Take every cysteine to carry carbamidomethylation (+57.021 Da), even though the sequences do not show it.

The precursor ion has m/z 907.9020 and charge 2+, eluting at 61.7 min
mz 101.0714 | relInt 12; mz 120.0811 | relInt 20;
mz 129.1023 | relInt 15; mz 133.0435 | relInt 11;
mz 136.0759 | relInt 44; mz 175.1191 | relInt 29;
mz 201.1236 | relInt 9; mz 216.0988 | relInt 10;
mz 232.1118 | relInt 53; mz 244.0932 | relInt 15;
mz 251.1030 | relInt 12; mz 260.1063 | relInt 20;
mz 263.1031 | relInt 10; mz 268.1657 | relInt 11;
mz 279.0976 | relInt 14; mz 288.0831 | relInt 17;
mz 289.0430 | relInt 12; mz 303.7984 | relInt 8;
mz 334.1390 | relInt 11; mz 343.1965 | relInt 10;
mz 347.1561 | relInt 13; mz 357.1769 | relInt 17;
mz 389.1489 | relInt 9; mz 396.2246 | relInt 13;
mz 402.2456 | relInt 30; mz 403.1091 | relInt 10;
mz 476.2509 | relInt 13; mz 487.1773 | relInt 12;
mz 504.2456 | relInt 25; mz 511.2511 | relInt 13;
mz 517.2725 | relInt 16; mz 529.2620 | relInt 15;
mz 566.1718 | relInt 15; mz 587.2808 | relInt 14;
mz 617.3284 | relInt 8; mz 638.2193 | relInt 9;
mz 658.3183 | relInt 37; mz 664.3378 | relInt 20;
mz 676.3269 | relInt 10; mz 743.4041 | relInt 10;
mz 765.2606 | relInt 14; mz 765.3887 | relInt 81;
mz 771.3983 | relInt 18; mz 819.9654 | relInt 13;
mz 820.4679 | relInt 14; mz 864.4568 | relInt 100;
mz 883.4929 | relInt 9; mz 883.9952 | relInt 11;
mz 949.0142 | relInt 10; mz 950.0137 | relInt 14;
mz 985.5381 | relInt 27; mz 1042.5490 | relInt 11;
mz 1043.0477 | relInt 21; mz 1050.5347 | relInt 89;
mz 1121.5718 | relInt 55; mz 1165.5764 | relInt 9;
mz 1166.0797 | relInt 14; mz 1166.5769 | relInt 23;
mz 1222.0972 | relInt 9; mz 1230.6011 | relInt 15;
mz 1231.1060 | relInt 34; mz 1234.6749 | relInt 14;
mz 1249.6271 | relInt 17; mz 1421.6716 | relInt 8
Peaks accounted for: 175.1191 [y1] | 402.2456 [y3] | 517.2725 [y4] | 664.3378 [y5] | 765.3887 [y6] | 864.4568 [y7] | 1050.5347 [y8] | 1121.5718 [y9] | 1249.6271 [y10] | 1421.6716 [y12] | 279.0976 [b2] | 566.1718 [b5] | 765.2606 [b7] | 251.1030 [a2] | 201.1236 [internal VT] | 216.0988 [internal DQ-28] | 244.0932 [internal DQ] | 263.1031 [internal FD] | 288.0831 [internal DDG] | 403.1091 [internal DDGD] | 101.0714 [Imm-Q] | 120.0811 [Imm-F] | 136.0759 [Imm-Y]
Likeliest peptide: YDDGDQAWVTFDQVR
Probability: 99%
Alternatives: none
Modified residues: none; Formula: C80H111N21O28; Monoisotopic mass: 1813.7907 Da; Protein match: Uncharacterized protein LOC116303199 (LOC116303199, A0A6P8IQL5); Position in protein: 389-403; Precursor neutral mass: 1813.789 Da; Peptide ends: one end was not made by the enzyme; Residues the ladder does not order: Y1-D2, G4-D5, Q13-V14

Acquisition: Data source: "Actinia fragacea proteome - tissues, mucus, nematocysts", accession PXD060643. The material is from Actinia fragacea. Experimental condition: extract: SDT buffer protein extract, trypsin digest. Peptides were produced with trypsin as the protease. Spectra were acquired by HCD fragmentation; the instrument was Q Exactive HF.